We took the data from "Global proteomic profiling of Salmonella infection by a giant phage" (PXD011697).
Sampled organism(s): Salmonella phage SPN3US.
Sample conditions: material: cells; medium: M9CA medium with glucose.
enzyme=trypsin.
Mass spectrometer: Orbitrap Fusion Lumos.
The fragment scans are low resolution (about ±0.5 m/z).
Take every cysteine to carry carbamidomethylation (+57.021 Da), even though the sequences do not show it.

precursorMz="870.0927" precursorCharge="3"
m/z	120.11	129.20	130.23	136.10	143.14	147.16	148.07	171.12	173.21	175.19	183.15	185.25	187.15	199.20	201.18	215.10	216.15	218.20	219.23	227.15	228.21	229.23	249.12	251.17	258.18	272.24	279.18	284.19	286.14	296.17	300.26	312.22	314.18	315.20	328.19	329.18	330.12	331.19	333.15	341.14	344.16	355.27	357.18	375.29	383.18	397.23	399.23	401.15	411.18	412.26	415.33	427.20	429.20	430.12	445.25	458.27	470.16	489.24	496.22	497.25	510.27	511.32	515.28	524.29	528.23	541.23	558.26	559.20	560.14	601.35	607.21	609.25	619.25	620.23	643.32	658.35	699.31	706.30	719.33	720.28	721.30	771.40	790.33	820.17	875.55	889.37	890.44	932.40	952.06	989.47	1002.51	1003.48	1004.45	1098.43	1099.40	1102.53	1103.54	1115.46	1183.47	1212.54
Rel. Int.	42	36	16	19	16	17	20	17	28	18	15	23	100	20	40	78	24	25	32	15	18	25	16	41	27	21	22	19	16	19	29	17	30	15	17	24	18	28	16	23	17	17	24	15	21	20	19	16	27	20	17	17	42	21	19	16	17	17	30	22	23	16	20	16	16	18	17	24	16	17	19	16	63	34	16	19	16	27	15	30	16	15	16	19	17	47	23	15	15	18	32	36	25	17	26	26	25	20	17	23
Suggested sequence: FMQEAVPEGTGGMSAIIGLDDASIAK
Match probability: 99%
Modifications: none
Mass error: +0.1 ppm
Share of listed intensity explained: 20%
Bonds covered: 13 of 25
Observed mass: 2607.256 Da
Explained peaks: 120.11 (Imm-F) | 129.20 (y(1)-H2O) | 147.16 (y(1)) | 218.20 (y(2)) | 251.17 (a(2)) | 279.18 (b(2)) | 331.19 (y(3)) | 489.24 (y(5)) | 607.21 (b(5)) | 706.30 (b(6)) | 719.33 (y(7)) | 889.37 (y(9)) | 890.44 (y(9) isotope) | 932.40 (b(8)) | 952.06 (y(20)^2+) | 989.47 (b(9)) | 1002.51 (y(10)) | 1115.46 (y(11))